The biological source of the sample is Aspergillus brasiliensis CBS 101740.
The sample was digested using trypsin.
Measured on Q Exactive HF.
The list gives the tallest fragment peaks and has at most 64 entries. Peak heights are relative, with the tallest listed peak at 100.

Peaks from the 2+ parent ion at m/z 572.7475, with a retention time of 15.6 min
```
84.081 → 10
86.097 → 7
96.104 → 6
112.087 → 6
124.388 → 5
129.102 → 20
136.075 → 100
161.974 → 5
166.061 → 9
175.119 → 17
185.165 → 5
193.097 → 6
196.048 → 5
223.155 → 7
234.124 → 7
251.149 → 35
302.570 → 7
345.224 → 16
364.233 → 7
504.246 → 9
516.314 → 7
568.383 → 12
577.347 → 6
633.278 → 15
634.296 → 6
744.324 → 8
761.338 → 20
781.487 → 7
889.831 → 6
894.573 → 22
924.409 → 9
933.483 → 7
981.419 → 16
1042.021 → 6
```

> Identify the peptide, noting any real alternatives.
1) YGYQEEAER, 99%

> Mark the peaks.
112.087 -> Imm-R-NH3; 136.075 -> Imm-Y; 175.119 -> y1+; 193.097 -> a2+; 504.246 -> y4+; 633.278 -> y5+; 744.324 -> y6-NH3+; 761.338 -> y6+; 924.409 -> y7+; 981.419 -> y8+
Further peaks fit a co-eluting peptide: LHLVNPPVKK/2 at m/z 572.86, with 251.149 -> b2+; 364.233 -> b3+; 568.383 -> y5+; 577.347 -> b5+; 781.487 -> y7+; 894.573 -> y8+